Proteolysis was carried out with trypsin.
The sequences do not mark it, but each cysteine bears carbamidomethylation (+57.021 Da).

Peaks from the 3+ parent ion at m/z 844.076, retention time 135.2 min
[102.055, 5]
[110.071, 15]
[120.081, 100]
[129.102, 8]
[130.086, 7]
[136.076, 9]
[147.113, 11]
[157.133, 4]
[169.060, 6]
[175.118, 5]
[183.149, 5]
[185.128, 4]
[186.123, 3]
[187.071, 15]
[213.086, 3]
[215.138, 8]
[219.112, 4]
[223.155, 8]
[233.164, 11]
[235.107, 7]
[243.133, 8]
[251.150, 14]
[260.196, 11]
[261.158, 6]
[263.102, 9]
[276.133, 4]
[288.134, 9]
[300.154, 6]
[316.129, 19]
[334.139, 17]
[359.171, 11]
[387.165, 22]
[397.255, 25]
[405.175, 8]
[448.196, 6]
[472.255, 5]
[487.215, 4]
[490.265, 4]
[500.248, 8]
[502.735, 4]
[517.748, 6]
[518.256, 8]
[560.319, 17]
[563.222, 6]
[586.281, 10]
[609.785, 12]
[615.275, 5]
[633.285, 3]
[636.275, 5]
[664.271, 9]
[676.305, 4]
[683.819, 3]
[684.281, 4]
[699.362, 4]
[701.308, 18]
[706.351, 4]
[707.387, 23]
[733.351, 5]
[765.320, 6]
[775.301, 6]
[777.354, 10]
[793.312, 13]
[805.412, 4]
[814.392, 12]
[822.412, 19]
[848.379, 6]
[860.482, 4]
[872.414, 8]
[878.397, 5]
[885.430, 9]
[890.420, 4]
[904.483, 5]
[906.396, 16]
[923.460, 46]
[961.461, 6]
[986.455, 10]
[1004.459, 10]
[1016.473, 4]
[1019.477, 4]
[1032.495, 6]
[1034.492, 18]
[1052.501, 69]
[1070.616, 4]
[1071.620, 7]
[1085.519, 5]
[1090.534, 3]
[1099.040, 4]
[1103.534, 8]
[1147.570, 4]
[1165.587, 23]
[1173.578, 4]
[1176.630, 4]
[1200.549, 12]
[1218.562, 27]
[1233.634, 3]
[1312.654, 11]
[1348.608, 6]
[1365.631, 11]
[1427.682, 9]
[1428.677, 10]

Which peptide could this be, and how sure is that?
EGFALDKENVDFIETDFYHIK (0.99)

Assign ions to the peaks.
102.06 is a1, 110.07 is immonium H, 120.08 is immonium F, 129.10 is y1-18, 130.09 is y1-17, 136.08 is immonium Y, 147.11 is y1, 157.13 is internal-AL-28, 169.06 is b2-18, 185.13 is internal-AL, 187.07 is b2, 215.14 is internal-IE-28, 219.11 is internal-FA, 223.16 is internal-HI-28, 233.16 is internal-FI-28, 235.11 is internal-DF-28, 243.13 is internal-IE, 251.15 is internal-HI, 260.20 is y2, 261.16 is internal-FI, 263.10 is internal-DF, 276.13 is internal-GFA, 300.15 is internal-ALD, 316.13 is b3-18, 334.14 is b3, 387.17 is b4-18, 397.26 is y3, 405.18 is b4, 448.20 is internal-FYH, 487.22 is internal-DKEN, 490.27 is a5, 500.25 is b5-18, 502.74 is b9(2+), 517.75 is y8-18(2+), 518.26 is b5, 560.32 is y4, 563.22 is internal-DFYH, 609.79 is b11(2+), 615.28 is b6-18, 633.29 is b6, 707.39 is y5, 822.41 is y6, 872.41 is b8-18, 890.42 is b8, 923.46 is y7, 986.46 is b9-18, 1004.46 is b9, 1034.49 is y8-18, 1052.50 is y8, 1085.52 is b10-18, 1090.53 is y18-17(2+), 1099.04 is y18(2+), 1103.53 is b10, 1147.57 is y9-18, 1165.59 is y9, 1200.55 is b11-18, 1218.56 is b11, 1312.65 is y10, 1348.61 is b12-17, 1365.63 is b12, 1427.68 is y11, 1428.68 is y11+i

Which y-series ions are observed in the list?
y1, y2, y3, y4, y5, y6, y7, y8, y9, y10, y11 and y18.